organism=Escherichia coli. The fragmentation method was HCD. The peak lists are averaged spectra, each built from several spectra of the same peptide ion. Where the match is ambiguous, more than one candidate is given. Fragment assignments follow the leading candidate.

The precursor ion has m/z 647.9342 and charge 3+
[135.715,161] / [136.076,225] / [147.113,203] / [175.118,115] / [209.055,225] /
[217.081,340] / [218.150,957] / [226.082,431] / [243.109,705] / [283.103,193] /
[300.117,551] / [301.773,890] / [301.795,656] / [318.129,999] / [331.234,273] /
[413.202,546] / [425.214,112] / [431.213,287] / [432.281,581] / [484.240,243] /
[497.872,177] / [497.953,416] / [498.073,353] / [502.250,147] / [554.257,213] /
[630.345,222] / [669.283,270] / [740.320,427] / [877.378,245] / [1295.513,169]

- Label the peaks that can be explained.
  136.076 immonium Y, 175.118 y1, 226.082 b2-17, 243.109 b2, 283.103 b3-17, 425.214 y3, 554.257 y4, 669.283 y5, 740.320 y6, 877.378 y7, 1295.513 y11

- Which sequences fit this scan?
  - NQGLSM[+15.9949]SSDEHADEYSR (confidence 0.99)